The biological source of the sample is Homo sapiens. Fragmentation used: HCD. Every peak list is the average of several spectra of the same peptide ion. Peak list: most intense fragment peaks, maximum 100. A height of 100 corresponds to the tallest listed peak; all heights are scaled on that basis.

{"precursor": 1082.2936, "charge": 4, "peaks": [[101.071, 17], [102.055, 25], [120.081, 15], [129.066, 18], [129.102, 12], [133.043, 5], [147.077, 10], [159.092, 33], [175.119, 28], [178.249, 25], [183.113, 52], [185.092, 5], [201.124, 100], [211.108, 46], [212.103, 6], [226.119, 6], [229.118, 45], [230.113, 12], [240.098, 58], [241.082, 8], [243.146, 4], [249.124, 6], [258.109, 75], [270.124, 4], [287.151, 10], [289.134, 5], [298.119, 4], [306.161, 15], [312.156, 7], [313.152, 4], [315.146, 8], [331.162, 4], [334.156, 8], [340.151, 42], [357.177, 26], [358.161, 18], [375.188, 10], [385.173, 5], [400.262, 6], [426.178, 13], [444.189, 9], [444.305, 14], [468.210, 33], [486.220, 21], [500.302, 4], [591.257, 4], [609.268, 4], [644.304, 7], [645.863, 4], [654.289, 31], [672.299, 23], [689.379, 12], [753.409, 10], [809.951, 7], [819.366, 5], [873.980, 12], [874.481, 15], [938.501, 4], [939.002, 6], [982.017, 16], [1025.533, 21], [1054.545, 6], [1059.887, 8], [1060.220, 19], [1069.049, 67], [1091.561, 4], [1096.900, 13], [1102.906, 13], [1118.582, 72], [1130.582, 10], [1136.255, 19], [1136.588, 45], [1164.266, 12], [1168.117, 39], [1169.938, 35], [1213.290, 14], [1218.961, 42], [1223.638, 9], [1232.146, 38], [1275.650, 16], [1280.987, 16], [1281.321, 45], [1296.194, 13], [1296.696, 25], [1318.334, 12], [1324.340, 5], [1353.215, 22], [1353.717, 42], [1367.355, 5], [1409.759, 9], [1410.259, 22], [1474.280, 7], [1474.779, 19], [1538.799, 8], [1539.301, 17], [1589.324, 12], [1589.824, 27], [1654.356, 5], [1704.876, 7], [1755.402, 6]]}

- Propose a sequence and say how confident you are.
  EVEQWFTTQTEELNKQVVSSSEQLQSYQAEIIELRR
Match confidence: very high

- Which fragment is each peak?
  y1 at 175.119; y3 at 444.305; y6++ at 400.262; y8++ at 500.302; y10++ at 645.863; y11++ at 689.379; y12++ at 753.409; y13++ at 809.951; y14++ at 873.980; y15++ at 938.501; y16++ at 982.017; y17++ at 1025.533; y18++ at 1069.049; y19++ at 1118.582; y20++ at 1168.117; y21++ at 1232.146; y22++ at 1296.194; y23++ at 1353.215; y24++ at 1409.759; y25++ at 1474.280; y26++ at 1538.799; y27++ at 1589.324; y27+++ at 1059.887; y29+++ at 1136.255; y30+++ at 1169.938; y31+++ at 1218.961; y32+++ at 1280.987; b2 at 229.118; b3 at 358.161; b4 at 486.220; b5 at 672.299; b6 at 819.366; y21-NH3++ at 1223.638; b2-H2O at 211.108; b3-H2O at 340.151; b4-H2O at 468.210; b5-H2O at 654.289; a1 at 102.055; a2 at 201.124; a5 at 644.304; internal-TQ-H2O at 212.103; internal-TQ at 230.113; internal-EQ-H2O at 240.098; internal-NK at 243.146; internal-FT at 249.124; internal-EQ at 258.109; internal-QW-CO at 287.151; internal-WF-CO at 306.161; internal-TTQ-H2O at 313.152; internal-QW at 315.146; internal-TTQ at 331.162; internal-WF at 334.156; internal-VEQ at 357.177; internal-EQW-H2O at 426.178; internal-EQW at 444.189; internal-EQWF at 591.257; Imm-Q at 101.071; Imm-F at 120.081; Imm-W at 159.092; y14++ isotope at 874.481; y15++ isotope at 939.002; y27+++ isotope at 1060.220; y29+++ isotope at 1136.588; y32+++ isotope at 1281.321; y22++ isotope at 1296.696; y23++ isotope at 1353.717; y24++ isotope at 1410.259; y25++ isotope at 1474.779; y26++ isotope at 1539.301; y27++ isotope at 1589.824

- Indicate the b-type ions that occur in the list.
  b2, b3, b4, b5 and b6.

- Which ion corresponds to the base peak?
  The signal at m/z 201.124 corresponds to a2, namely the first 2 residues (EV), charge 1+, minus CO.